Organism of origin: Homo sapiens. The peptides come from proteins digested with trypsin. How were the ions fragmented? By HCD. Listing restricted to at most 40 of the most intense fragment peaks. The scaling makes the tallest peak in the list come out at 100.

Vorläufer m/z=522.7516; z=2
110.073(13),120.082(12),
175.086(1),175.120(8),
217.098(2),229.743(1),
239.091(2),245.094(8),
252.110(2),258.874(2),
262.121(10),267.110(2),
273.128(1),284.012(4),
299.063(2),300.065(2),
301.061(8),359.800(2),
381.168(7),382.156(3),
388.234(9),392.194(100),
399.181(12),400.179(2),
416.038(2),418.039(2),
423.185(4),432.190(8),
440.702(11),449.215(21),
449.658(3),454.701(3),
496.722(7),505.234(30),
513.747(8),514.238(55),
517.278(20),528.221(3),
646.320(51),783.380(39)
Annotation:
175.120  y1+ +R
388.234  y3+ +NV
517.278  y4+ +E
646.320  y5+ +E
783.380  y6+ +H
392.194  y6++
449.215  y7++ +N
262.121  b2+ +FN
399.181  b3+ +H
528.221  b4+ +E
440.702  y7-NH3++
245.094  b2-NH3+
381.168  b3-H2O+
382.156  b3-NH3+
513.747  parent-H2O++
514.238  parent-NH3++
252.110  internal NH
267.110  internal HE
110.073  immonium H
120.082  immonium F
Plausible peptides: {"FNHEENVR": "near certain, 99%"}
Theoretical neutral mass: 1043.4785 Da | Explained intensity: 81% | Source protein: Sprouty-related, EVH1 domain-containing protein 1 (SPRED1, Q7Z699) | Residues: 342-349 | Order not shown by the fragments: N6-V7